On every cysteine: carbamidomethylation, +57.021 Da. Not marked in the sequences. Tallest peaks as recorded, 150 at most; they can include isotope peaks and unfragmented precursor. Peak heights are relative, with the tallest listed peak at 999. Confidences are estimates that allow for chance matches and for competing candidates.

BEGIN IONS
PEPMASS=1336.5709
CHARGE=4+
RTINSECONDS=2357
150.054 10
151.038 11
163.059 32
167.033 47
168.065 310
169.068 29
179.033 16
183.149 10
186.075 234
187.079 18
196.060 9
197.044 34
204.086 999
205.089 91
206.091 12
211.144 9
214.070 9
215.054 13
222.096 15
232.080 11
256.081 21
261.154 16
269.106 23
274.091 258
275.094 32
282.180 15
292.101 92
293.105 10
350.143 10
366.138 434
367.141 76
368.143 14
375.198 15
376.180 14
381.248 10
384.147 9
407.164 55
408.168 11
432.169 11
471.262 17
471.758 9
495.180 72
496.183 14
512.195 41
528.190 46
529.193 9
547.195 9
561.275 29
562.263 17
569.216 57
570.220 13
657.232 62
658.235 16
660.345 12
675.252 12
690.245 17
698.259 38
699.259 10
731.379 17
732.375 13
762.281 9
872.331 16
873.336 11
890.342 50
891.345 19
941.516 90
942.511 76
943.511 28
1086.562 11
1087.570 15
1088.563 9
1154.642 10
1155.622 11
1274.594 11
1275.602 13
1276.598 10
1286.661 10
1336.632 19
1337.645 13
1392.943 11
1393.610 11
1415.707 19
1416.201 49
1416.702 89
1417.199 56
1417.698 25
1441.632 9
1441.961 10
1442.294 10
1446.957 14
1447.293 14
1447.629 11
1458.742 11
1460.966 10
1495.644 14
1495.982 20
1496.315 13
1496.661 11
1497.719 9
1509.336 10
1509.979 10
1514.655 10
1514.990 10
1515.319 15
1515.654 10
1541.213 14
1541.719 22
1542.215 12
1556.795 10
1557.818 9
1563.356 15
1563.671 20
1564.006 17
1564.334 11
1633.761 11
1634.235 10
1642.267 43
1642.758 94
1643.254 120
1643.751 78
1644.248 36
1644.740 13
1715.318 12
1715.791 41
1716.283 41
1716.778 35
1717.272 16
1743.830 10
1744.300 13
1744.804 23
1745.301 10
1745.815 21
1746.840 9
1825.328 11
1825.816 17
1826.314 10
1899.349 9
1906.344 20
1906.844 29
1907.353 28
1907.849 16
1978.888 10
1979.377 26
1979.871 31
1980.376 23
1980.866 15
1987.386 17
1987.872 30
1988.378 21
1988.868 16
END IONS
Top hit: no reliable match

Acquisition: The proteins underwent trypsin digestion. Fragmentation technique: HCD.